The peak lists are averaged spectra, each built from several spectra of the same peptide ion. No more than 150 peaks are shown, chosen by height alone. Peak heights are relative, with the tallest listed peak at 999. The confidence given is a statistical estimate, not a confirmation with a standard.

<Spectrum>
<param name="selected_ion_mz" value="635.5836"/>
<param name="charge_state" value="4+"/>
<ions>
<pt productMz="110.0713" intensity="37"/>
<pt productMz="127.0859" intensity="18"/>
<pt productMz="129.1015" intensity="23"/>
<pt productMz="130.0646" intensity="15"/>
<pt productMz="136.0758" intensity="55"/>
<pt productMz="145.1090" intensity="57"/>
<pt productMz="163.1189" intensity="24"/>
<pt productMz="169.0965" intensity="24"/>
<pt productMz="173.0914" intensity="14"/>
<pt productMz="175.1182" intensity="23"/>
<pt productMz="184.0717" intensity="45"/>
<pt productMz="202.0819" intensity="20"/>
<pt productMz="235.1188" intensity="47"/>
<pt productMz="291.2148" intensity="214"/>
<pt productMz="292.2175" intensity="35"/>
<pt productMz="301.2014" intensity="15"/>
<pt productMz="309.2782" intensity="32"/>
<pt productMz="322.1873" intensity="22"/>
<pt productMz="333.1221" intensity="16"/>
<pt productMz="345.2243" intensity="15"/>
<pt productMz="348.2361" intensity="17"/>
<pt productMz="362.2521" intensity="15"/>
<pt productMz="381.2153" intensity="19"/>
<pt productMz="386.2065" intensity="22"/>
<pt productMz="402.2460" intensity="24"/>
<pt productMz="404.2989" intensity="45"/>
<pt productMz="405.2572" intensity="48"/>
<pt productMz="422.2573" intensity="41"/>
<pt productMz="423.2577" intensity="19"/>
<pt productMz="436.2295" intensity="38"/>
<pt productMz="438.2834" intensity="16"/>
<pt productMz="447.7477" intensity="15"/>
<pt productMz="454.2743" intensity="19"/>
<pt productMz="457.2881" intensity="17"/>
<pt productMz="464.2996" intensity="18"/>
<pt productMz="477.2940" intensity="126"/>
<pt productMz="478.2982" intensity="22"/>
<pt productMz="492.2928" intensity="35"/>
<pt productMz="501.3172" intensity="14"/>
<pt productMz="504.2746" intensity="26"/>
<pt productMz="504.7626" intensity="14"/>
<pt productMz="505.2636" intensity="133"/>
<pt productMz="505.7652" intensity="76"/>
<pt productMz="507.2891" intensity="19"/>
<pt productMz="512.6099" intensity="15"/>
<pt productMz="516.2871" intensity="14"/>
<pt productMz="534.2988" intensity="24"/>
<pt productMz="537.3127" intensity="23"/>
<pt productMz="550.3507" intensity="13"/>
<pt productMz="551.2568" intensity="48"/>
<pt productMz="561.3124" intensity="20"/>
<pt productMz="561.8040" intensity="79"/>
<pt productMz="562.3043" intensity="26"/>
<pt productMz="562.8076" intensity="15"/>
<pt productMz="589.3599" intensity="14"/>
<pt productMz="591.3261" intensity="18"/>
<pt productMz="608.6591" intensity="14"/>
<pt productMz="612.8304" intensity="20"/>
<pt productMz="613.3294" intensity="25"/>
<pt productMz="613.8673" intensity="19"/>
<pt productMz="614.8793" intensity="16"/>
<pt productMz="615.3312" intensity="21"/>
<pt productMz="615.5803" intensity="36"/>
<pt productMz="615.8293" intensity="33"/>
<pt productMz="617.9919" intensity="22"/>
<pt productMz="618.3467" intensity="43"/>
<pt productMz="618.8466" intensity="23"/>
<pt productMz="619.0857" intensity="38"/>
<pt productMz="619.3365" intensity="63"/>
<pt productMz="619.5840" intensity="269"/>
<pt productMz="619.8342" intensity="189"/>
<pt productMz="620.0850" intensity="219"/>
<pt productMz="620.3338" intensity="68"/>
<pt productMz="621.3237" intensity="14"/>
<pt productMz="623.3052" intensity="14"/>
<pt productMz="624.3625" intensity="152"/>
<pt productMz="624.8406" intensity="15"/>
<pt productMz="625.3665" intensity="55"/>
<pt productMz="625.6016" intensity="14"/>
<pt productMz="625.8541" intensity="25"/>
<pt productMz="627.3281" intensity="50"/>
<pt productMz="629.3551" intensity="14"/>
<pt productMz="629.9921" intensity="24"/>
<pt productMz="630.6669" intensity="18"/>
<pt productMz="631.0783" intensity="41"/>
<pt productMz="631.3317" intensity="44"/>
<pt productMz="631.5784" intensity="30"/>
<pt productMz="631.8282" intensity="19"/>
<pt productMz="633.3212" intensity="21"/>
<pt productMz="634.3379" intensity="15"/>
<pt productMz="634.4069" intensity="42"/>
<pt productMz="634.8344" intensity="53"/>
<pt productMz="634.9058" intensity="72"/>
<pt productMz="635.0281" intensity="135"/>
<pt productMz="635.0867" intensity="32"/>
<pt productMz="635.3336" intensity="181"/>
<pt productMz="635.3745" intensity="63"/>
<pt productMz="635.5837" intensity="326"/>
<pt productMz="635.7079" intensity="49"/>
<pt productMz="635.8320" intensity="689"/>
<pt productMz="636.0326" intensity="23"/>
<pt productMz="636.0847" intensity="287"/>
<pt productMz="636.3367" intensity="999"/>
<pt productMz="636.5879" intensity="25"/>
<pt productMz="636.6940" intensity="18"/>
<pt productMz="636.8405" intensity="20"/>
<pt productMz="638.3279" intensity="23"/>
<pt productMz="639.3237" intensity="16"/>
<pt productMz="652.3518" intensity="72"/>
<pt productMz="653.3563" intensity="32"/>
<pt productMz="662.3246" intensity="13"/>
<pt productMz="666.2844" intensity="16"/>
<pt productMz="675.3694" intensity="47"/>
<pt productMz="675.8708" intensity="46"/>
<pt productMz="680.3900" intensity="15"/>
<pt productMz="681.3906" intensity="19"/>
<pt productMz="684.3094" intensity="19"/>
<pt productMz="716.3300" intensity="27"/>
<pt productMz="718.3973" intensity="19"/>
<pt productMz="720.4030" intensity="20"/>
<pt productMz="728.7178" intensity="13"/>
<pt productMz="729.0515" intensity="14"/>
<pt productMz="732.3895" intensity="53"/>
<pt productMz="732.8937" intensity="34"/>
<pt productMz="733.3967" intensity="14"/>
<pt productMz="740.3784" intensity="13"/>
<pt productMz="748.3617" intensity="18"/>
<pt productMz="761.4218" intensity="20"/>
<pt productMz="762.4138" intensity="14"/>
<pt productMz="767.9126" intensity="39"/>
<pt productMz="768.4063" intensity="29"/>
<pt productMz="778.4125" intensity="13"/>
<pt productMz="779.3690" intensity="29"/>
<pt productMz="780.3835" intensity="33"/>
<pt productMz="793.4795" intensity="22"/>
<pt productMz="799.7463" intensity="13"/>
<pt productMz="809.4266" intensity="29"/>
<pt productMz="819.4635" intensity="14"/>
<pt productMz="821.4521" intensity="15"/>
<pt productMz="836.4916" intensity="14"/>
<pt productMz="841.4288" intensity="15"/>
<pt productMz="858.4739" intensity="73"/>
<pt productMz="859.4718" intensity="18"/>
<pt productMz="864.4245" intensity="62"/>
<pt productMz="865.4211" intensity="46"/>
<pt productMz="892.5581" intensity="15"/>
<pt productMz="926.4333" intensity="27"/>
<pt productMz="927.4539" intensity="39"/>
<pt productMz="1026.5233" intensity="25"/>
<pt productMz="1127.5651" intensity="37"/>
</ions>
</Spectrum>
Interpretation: [+144.1021]-FSNEK[+144.1021]DLLNNAM[+15.9949]PHFWK[+144.1021]
How sure: very strong, 99%
Mods: an iTRAQ 4-plex tag on the N-terminus, an iTRAQ 4-plex tag on K5, oxidation on M12 and an iTRAQ 4-plex tag on K17 | Elemental formula: C108[13C]9H175N28[15N]3O30S | Explained intensity: 48% | Bonds covered: 12 of 16 | Order taken from the database: F1-K5
Peak identities:
* 291.2148 = y1+
* 477.2940 = y2+
* 624.3625 = y3+
* 761.4218 = y4+
* 381.2153 = y4++
* 858.4739 = y5+
* 447.7477 = b5++
* 505.2636 = b6++
* 561.8040 = b7++
* 618.3467 = b8++
* 675.3694 = b9++
* 732.3895 = b10++
* 767.9126 = b11++
* 841.4288 = b12++
* 619.5840 = parent-CH4SO++++
* 631.0783 = parent-H2O++++
* 631.3317 = parent-NH3++++
* 635.5837 = parent++++
* 333.1221 = internal NAM[+15.9949]
* 501.3172 = internal K[+144.1021]DL
* 516.2871 = internal NEK[+144.1021]
* 110.0713 = immonium H
* 145.1090 = tag ion
* 292.2175 = y1+ M+1
* 478.2982 = y2+ M+1
* 505.7652 = b6++ M+1
* 562.3043 = b7++ M+1
* 562.8076 = b7++ M+2
* 618.8466 = b8++ M+1
* 619.8342 = parent-CH4SO++++ M+1
* 620.0850 = parent-CH4SO++++ M+2
* 620.3338 = parent-CH4SO++++ M+3
* 625.3665 = y3+ M+1
* 631.5784 = parent-NH3++++ M+1
* 631.8282 = parent-NH3++++ M+2
* 635.8320 = parent++++ M+1
* 636.0847 = parent++++ M+2
* 675.8708 = b9++ M+1
* 732.8937 = b10++ M+1
* 733.3967 = b10++ M+2
* 762.4138 = y4+ M+1
* 768.4063 = b11++ M+1
* 859.4718 = y5+ M+1

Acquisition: Sampled organism(s): Plasmodium falciparum. Precursors were fragmented using HCD.